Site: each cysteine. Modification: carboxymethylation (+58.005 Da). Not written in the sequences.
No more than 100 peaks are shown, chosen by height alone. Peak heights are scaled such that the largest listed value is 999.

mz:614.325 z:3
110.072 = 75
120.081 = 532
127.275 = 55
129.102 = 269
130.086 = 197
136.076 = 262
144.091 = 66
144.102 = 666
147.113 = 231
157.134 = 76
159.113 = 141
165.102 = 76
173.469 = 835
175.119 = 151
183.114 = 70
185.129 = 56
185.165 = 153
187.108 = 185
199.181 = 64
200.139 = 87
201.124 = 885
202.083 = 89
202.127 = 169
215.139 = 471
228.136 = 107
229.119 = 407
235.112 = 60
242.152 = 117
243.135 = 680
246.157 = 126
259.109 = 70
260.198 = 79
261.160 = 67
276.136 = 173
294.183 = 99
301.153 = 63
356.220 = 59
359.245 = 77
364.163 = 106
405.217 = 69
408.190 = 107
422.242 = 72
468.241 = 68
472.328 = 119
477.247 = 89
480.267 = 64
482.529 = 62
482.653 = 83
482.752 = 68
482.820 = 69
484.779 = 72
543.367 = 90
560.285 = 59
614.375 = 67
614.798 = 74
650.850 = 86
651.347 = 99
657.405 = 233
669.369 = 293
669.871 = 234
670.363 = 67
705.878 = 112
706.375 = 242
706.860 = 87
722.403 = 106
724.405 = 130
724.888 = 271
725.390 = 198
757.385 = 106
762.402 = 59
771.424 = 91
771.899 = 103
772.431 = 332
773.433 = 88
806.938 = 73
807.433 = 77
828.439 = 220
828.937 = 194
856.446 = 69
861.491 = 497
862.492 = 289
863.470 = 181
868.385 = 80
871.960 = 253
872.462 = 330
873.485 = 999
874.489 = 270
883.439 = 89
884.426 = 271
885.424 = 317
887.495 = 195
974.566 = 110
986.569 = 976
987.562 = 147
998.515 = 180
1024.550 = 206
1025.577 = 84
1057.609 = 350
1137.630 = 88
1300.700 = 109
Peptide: DLFQPEHLPLQTQFK
Assignment confidence: 0.99
Other contenders: nothing close
Formula: C86H129N21O24
Calculated monoisotopic mass: 1839.9519 Da
Explained intensity: 30%
Cleavages seen: 9 of 14
Taxon: Homo sapiens
Precursor neutral mass: 1839.953 Da
Residues the ladder does not order: F3-Q4, P5-H7, P9-L10, Q11-T12
Identified fragments: 110.072 H immonium, 120.081 F immonium, 129.102 y1-H2O, 130.086 y1-NH3, 147.113 y1, 201.124 a2, 202.127 a2 M+1, 229.119 b2, 294.183 y2, 364.163 internal PEH, 405.217 y3-NH3, 422.242 y3, 477.247 internal PEHL, 650.850 b11-H2O++, 651.347 y5, 669.369 y11++, 669.871 y11++ M+1, 724.405 y12-H2O++, 724.888 y12-NH3++, 725.390 y12-NH3++ M+1, 806.938 y13++, 807.433 y13++ M+1, 861.491 y7, 862.492 y7 M+1, 863.470 y14++, 974.566 y8

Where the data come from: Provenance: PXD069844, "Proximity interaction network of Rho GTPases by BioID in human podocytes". Species: Homo sapiens. Enzyme used for proteolysis: trypsin. Which instrument? Orbitrap Fusion.